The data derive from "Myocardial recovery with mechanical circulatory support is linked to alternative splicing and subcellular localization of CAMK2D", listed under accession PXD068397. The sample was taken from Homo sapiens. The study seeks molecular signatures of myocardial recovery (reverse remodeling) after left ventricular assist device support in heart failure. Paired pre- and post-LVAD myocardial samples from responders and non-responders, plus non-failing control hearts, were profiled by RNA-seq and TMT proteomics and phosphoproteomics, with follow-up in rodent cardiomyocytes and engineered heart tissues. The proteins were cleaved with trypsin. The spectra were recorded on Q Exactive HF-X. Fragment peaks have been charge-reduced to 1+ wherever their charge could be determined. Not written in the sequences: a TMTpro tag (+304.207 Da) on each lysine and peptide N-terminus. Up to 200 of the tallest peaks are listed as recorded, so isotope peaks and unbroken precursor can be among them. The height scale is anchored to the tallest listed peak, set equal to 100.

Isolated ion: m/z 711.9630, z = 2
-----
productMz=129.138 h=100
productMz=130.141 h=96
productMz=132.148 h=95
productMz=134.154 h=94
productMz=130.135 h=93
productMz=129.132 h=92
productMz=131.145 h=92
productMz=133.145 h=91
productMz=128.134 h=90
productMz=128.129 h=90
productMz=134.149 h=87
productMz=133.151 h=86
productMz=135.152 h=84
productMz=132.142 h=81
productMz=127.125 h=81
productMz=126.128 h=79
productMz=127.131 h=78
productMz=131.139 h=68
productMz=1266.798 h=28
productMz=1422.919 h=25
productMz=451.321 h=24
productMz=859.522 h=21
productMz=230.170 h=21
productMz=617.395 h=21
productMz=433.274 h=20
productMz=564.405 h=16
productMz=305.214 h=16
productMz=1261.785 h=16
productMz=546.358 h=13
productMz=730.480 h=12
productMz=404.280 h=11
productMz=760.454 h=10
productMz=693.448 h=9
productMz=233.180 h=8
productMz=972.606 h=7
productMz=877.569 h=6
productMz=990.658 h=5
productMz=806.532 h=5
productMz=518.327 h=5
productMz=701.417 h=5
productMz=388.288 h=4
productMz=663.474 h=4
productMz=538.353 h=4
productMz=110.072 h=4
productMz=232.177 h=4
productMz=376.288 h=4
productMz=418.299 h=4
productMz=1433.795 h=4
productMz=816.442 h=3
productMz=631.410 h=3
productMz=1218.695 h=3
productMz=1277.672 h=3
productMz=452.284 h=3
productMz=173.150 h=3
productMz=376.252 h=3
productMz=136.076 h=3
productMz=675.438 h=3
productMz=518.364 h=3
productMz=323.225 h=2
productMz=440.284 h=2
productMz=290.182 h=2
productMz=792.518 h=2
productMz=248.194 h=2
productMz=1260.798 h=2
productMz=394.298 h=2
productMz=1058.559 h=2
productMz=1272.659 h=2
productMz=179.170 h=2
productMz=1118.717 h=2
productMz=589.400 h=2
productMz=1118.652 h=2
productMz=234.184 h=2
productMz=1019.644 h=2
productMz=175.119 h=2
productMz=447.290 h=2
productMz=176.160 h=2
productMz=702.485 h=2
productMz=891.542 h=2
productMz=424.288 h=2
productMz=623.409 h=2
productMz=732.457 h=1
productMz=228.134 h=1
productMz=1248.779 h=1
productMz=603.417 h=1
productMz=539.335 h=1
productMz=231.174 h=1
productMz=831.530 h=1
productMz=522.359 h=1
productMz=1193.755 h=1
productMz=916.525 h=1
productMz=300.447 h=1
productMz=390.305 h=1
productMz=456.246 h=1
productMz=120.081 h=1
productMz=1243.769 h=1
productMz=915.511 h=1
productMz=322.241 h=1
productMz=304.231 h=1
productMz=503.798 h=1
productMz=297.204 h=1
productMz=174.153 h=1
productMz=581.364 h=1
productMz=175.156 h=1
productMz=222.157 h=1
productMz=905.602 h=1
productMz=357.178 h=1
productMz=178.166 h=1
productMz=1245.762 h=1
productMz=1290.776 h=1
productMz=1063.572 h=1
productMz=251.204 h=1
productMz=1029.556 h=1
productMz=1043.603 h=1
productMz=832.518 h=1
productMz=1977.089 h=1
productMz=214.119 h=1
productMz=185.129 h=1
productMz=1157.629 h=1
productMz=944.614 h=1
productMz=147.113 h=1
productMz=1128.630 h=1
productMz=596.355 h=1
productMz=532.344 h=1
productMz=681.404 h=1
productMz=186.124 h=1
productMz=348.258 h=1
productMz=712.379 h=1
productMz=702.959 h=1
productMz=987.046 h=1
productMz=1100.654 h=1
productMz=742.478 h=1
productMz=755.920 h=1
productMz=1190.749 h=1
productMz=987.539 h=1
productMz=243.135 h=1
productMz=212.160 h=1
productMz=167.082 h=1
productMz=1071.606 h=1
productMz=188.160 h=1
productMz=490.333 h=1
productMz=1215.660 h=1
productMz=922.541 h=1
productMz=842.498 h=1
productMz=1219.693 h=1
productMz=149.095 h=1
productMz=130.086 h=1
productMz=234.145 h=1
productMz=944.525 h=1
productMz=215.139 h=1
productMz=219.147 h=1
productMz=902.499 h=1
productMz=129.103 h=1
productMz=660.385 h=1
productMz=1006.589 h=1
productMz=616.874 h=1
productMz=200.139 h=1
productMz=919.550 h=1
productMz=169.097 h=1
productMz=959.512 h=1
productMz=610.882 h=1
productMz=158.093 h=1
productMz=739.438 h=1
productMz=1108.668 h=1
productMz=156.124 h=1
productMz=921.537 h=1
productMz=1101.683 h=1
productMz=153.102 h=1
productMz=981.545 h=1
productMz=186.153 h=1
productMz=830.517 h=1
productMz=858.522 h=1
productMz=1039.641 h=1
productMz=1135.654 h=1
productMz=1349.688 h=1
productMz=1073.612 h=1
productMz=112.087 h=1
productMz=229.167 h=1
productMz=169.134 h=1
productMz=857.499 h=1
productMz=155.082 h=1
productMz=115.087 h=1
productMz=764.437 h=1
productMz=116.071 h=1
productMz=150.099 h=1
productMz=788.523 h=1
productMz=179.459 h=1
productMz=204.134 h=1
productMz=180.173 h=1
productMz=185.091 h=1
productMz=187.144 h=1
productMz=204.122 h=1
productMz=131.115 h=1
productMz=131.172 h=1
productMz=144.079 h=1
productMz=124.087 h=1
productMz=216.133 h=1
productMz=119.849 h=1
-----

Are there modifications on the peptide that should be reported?
No, none to report.

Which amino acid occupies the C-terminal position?
Lysine, written K.

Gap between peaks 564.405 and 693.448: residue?
Spacing 129.043 -> glutamate (E), residue mass 129.043.

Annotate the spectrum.
451.32: y1 | 564.41: y2 | 693.45: y3 | 806.53: y4 | 877.57: y5 | 990.66: y6 | 433.27: b1 | 546.36: b2 | 617.40: b3 | 730.48: b4 | 859.52: b5 | 972.61: b6 | 675.44: y3-H2O | 788.52: y4-H2O | 842.50: b5-NH3 | 518.36: a2 | 589.40: a3 | 702.49: a4 | 831.53: a5 | 944.61: a6 | 702.96: parent-H2O++ | 1422.92: parent | 305.21: tag ion | 126.13: reporter ion | 127.13: reporter ion | 127.13: reporter ion | 128.13: reporter ion | 128.13: reporter ion | 129.13: reporter ion | 129.14: reporter ion | 130.14: reporter ion | 130.14: reporter ion | 131.14: reporter ion | 131.15: reporter ion | 132.14: reporter ion | 132.15: reporter ion | 133.15: reporter ion | 133.15: reporter ion | 134.15: reporter ion | 134.15: reporter ion | 135.15: reporter ion

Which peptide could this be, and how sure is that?
QLAIELK
Estimated confidence: 99%